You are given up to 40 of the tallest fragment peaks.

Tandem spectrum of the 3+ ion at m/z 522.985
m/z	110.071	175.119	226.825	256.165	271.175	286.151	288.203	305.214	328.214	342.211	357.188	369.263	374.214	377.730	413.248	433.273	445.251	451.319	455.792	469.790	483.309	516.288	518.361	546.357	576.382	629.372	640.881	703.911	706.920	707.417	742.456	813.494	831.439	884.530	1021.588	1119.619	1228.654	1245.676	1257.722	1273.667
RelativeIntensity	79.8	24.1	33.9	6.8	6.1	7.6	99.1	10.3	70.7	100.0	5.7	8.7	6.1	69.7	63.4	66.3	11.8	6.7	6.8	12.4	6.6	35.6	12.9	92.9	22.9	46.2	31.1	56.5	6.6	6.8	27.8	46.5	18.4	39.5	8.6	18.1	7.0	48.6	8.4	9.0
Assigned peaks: imm(H) = 110.071; y1+ = 175.119; int. AAL = 256.165; y2-NH3+ = 286.151; cleaved tag = 305.214; b3++ = 342.211; y3-NH3+ = 357.188; y3+ = 374.214; b4++ = 377.730; b5++ = 413.248; b1+ = 433.273; y4+ = 445.251; b6++ = 469.790; y5+ = 516.288; a2+ = 518.361; b2+ = 546.357; y6+ = 629.372; y7+ = 742.456; y8+ = 813.494; y9+ = 884.530; y10+ = 1021.588
Rank 1: [+304.2071]-QLHAALLAAAQR
How sure: 99%
Modifications: a TMTpro tag on the N-terminus
Molecular formula: C63[13C]7H120N20[15N]2O18
Theoretical neutral mass: 1565.9326 Da
Matched intensity: 62%
Cleavages seen: 10 of 11
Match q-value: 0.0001
Residues the ladder does not order: A10-Q11

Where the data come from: The protein sample was treated with trypsin for digestion. MS instrument: Orbitrap Fusion Lumos.